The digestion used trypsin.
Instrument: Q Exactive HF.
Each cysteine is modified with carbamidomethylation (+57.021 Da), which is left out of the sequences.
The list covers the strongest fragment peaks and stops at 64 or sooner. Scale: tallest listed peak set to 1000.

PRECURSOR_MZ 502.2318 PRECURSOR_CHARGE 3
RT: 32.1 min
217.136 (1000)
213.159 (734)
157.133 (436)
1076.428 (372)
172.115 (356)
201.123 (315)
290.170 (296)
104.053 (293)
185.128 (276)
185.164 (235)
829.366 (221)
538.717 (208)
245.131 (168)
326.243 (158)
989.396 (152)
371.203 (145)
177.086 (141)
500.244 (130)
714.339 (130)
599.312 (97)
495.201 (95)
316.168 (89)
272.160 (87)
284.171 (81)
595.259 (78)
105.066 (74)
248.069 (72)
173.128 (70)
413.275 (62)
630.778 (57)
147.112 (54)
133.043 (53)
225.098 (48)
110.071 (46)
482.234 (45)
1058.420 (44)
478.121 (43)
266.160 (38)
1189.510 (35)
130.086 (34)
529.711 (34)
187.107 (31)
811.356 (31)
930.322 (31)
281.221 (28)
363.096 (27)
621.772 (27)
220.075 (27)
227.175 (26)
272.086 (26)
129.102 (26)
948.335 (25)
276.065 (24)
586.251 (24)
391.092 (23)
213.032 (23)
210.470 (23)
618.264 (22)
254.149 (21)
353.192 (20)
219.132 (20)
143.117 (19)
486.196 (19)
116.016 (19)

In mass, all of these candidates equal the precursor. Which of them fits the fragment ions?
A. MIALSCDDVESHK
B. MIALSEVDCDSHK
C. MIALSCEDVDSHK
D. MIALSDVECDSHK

Choose A, MIALSCDDVESHK.

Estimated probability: 0.99
Fragment ions: {"217.136": "a2", "157.133": "int(IA-CO)", "1076.428": "y9", "201.123": "int(LS)", "104.053": "imm M", "185.128": "int(IA)", "829.366": "y7", "538.717": "y9(2+)", "245.131": "b2", "989.396": "y8", "371.203": "y3", "500.244": "y4", "714.339": "y6", "599.312": "y5", "495.201": "y8(2+)", "316.168": "b3", "272.160": "int(ALS)", "284.171": "y2", "595.259": "y10(2+)", "248.069": "int(SC)", "173.128": "int(LS-CO)", "630.778": "y11(2+)", "147.112": "y1", "133.043": "imm C(cam)", "225.098": "int(SH)", "110.071": "imm H", "482.234": "y4-H2O", "1058.420": "y9-H2O", "478.121": "int(SCDD)", "266.160": "y2-H2O", "1189.510": "y10", "130.086": "y1-NH3", "529.711": "y9-H2O(2+)", "811.356": "y7-H2O", "363.096": "int(SCD)", "621.772": "y11-H2O(2+)", "220.075": "int(SC-CO)", "129.102": "y1-H2O", "276.065": "int(CD)", "586.251": "y10-H2O(2+)", "391.092": "int(CDD)", "254.149": "int(ALS-H2O)", "353.192": "y3-H2O", "486.196": "y8-H2O(2+)"}